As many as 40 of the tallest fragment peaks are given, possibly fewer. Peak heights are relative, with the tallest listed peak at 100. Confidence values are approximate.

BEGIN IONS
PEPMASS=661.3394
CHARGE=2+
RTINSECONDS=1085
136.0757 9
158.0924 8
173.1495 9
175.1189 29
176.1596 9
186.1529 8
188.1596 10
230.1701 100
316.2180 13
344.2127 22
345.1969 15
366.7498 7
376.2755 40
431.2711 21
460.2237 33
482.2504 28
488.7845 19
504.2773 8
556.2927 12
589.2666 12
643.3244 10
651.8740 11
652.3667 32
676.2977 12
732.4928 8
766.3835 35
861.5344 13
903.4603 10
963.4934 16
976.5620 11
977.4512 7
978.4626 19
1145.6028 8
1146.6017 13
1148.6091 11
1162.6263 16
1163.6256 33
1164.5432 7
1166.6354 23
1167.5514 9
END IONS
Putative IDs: {"[+229.1629]-NPDSYNGAVR": "high, 99%"}
Mods: a TMT 6/10/11-plex tag on the N-terminus | Bonds covered: 5 of 9 | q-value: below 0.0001 | Protein's organism: Homo sapiens | Observed mass: 1320.664 Da
Fragment annotation: y(1) (175.1189), y(7) (766.3835), y(9) (978.4626), b(1) (344.2127), b(3) (556.2927), b(4) (643.3244), b(7) (977.4512), y(1)-NH3 (158.0924), a(1) (316.2180), imm Y (136.0757), intact tag (230.1701)
Probably co-isolated: [+229.1629]-DDESLRK[+229.1629] (2+, m/z 660.88): y(1) (376.2755), b(2) (460.2237), b(3) (589.2666), b(4) (676.2977), y(4) (732.4928), y(5) (861.5344), y(6) (976.5620)

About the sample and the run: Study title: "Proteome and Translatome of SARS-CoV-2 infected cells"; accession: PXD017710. The biological material was derived from Homo sapiens. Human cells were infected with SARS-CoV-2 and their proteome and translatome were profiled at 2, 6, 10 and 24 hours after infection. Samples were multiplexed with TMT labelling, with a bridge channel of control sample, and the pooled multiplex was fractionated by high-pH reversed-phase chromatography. Sample conditions: run type: fraction series; material: cells; fraction: 2. Cleavage enzyme: trypsin. For these measurements the instrument was Q Exactive HF and fragmentation was done by HCD.